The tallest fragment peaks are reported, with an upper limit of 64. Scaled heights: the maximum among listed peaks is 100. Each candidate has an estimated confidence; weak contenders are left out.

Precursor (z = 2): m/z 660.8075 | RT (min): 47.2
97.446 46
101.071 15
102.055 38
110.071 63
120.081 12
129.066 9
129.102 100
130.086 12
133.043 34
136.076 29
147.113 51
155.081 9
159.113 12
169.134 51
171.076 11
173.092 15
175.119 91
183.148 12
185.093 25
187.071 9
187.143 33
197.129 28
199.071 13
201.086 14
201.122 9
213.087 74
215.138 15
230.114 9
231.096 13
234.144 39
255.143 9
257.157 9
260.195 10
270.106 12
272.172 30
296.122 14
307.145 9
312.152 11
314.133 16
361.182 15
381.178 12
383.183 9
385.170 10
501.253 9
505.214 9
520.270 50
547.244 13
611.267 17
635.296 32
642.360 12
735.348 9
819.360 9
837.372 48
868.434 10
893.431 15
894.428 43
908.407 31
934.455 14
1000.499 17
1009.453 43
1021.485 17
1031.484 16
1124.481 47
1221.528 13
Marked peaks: imm Q = 101.071; y1-H2O = 129.102; y1-NH3 = 130.086; y1 = 147.113; a2 = 169.134; b2 = 197.129; y2 = 234.144; internal PDT-H2O = 296.122; b3 = 312.152; internal PDT = 314.133; internal PDTA = 385.170; y5 = 520.270; y11++ = 611.267; y6 = 635.296; y7-H2O = 819.360; y7 = 837.372; y8 = 908.407; y9 = 1009.453; y10 = 1124.481; y11 = 1221.528
Call: VPDTAW[+15.9949]DGTQSK
Conf.: probable
Competing matches: none close
Modifications: oxidation on W6; Molecular formula: C56H85N15O22; Calculated monoisotopic mass: 1319.5994 Da; Precursor error: +0.8 ppm; Share of listed intensity explained: 42%; Bond coverage: 9 of 11; Protein's organism: Mus musculus; Residues the ladder does not order: G8-Q10

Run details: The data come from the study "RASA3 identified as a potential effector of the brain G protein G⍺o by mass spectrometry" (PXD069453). Sample: Mus musculus. The study asks whether activated Gαo directly binds effector proteins in the brain. Gαo complexes were immunopurified from mouse brain lysates pretreated with GDP or GTPγS, with control IgG immunoprecipitations as negative controls, in triplicate, and analysed by LC-MS/MS to find proteins enriched with active Gαo. Experimental condition: material: whole brain lysate immunoprecipitate; treatment: anti-Gαo IP, GTPγS; dose: 100 µM nucleotide; extract: gel plug in-gel tryptic digest. The proteins were cleaved with trypsin. MS instrument: Q Exactive Plus | fragmentation: HCD.